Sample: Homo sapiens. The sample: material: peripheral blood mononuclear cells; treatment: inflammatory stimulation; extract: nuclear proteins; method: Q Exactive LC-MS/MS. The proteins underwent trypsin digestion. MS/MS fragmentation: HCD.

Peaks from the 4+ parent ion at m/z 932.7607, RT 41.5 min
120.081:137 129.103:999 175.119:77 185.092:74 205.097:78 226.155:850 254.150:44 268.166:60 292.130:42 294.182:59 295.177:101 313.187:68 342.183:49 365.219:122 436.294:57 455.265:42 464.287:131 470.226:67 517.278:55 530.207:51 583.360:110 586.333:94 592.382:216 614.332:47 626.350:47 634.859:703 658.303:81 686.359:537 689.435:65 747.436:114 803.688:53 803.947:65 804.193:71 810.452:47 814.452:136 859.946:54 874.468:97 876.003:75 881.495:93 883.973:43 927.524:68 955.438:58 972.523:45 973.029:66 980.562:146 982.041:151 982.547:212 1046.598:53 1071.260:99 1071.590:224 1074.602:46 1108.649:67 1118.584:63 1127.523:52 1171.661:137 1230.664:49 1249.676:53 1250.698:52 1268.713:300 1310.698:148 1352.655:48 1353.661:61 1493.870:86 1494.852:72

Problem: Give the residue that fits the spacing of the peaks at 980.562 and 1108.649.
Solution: The gap is 128.087, which matches lysine (K), residue mass 128.095.

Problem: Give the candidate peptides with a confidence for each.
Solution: {"FGSPKPPVAVKPSSEEKPDKEPKPPFLKPTGAGQR": "almost certain"}

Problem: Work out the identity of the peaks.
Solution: imm F (120.081) | y1 (175.119) | internal SP (185.092) | b2 (205.097) | internal PK (226.155) | internal PVA (268.166) | b3 (292.130) | internal PPV (294.182) | internal SPK-H2O (295.177) | internal SPK (313.187) | internal PPF (342.183) | internal PPVA (365.219) | y9-H2O 2+ (455.265) | internal PPVAV (464.287) | internal EKPD (470.226) | b5 (517.278) | internal PSSEE (530.207) | internal PPFLK (583.360) | y11 2+ (586.333) | internal PPVAVK (592.382) | b6 (614.332) | y12-NH3 2+ (626.350) | y12 2+ (634.859) | internal PSSEEK (658.303) | y7 (686.359) | y14 2+ (747.436) | b8 (810.452) | y8 (814.452) | b17-H2O 2+ (874.468) | y16 2+ (876.003) | b9 (881.495) | y18-H2O 2+ (973.029) | b10 (980.562) | y18 2+ (982.041) | y18 2+ iso1 (982.547) | y30 3+ (1071.260) | y30 3+ iso1 (1071.590) | y10 (1074.602) | b11 (1108.649) | y11 (1171.661) | b23 2+ (1230.664) | y12-H2O (1250.698) | y12 (1268.713) | y24 2+ (1310.698) | y14 (1493.870)